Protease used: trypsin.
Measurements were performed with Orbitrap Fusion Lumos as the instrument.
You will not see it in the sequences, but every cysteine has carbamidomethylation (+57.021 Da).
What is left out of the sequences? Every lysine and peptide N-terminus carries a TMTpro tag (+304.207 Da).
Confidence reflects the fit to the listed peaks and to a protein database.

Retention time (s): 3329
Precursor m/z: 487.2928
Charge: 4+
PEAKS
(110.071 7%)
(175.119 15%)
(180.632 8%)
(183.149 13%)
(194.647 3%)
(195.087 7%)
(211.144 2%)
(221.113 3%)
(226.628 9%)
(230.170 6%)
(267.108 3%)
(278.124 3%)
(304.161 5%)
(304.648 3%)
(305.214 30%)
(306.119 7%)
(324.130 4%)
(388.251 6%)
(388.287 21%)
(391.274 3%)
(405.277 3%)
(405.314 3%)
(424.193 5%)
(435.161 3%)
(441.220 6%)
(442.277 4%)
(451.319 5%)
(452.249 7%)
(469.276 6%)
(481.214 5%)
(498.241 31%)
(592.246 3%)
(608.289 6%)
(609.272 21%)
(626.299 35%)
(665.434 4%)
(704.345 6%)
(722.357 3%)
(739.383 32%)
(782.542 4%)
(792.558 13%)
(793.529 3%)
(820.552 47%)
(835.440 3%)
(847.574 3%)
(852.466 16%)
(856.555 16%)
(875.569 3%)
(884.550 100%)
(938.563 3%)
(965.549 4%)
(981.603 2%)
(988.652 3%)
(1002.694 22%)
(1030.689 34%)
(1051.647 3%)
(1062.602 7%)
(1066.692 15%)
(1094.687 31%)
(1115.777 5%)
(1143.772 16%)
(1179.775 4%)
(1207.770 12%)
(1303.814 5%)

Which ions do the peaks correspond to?
884.550 b2, 820.552 b2-CH4SO, 626.299 y5, 1030.689 b4-CH4SO, 739.383 y6, 498.241 y4, 1094.687 b4, 305.214 whole tag, 609.272 y5-NH3, 852.466 y7, 1143.772 b5-CH4SO, 856.555 a2, 1066.692 a4, 175.119 y1, 183.149 internal PI-CO, 1207.770 b5, 452.249 b1, 110.071 immonium H, 195.087 internal GH, 1062.602 y9, 306.119 internal GHE-H2O, 441.220 y3, 608.289 y5-H2O, 481.214 y4-NH3, 304.161 y2, 424.193 y3-NH3, 1179.775 a5, 324.130 internal GHE, 965.549 y8, 722.357 y6-NH3, 835.440 y7-NH3, 267.108 internal HE, 221.113 y3(2+), 304.648 y5-H2O(2+), 211.144 internal PI, 981.603 b3

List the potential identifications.
M(+15.99)KPILLQGHER
Assignment confidence: very strong, 99%
Alternative assignments: none

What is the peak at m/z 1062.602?
The signal at m/z 1062.602 corresponds to y9, namely the last 9 residues (PILLQGHER), charge 1+.